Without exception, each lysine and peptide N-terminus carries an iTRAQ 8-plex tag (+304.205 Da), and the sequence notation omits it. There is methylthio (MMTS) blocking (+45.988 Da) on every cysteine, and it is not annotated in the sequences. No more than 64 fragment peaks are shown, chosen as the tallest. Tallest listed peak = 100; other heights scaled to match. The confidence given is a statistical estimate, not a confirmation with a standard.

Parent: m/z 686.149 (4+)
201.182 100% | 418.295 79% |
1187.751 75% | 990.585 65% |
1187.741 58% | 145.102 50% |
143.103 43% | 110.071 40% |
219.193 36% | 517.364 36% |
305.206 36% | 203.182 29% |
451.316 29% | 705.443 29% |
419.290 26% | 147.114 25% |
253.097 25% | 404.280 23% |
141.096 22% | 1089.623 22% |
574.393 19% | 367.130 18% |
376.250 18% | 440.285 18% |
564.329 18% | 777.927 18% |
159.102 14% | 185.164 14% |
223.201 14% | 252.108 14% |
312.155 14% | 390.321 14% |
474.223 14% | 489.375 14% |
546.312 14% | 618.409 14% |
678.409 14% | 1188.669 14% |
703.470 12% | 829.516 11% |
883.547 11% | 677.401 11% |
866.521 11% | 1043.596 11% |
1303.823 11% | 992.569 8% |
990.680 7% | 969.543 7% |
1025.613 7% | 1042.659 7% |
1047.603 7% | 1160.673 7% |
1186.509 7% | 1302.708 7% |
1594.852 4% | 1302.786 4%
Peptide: LVTSIGDVVNHDPVVGDRLK [90%]
Mods: only the fixed ones; Backbone bonds with an ion: 8 of 19; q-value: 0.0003; Protein match: Glycogen phosphorylase, brain form (PYGB, P11216); Organism: Homo sapiens; Observed mass: 2740.567 Da; Order not shown by the fragments: I5-D7, V8-H11, P13-L19
Annotated peaks:
201.182 100% (?) | 418.295 79% (b1) |
1187.751 75% (?) | 990.585 65% (b7) |
1187.741 58% (y8) | 145.102 50% (?) |
143.103 43% (?) | 110.071 40% (immonium H) |
219.193 36% (?) | 517.364 36% (b2) |
305.206 36% (?) | 203.182 29% (?) |
451.316 29% (y1) | 705.443 29% (b4) |
419.290 26% (?) | 147.114 25% (?) |
253.097 25% (?) | 404.280 23% (?) |
141.096 22% (?) | 1089.623 22% (?) |
574.393 19% (?) | 367.130 18% (?) |
376.250 18% (?) | 440.285 18% (?) |
564.329 18% (?) | 777.927 18% (b12^2) |
159.102 14% (?) | 185.164 14% (?) |
223.201 14% (?) | 252.108 14% (?) |
312.155 14% (int DPV) | 390.321 14% (?) |
474.223 14% (?) | 489.375 14% (a2) |
546.312 14% (?) | 618.409 14% (b3) |
678.409 14% (?) | 1188.669 14% (?) |
703.470 12% (y3-17) | 829.516 11% (?) |
883.547 11% (?) | 677.401 11% (?) |
866.521 11% (?) | 1043.596 11% (?) |
1303.823 11% (?) | 992.569 8% (?) |
990.680 7% (?) | 969.543 7% (?) |
1025.613 7% (?) | 1042.659 7% (?) |
1047.603 7% (?) | 1160.673 7% (?) |
1186.509 7% (?) | 1302.708 7% (?) |
1594.852 4% (?) | 1302.786 4% (y9)

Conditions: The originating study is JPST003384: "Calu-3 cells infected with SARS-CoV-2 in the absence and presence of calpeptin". The sample is from Homo sapiens. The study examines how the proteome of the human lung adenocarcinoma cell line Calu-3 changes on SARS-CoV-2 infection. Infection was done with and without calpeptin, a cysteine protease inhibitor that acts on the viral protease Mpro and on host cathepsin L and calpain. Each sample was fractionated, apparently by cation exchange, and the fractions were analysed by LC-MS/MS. Recorded for this sample: strain: Calu-3; material: cells. The proteins had been digested by trypsin. Run on TripleTOF 5600.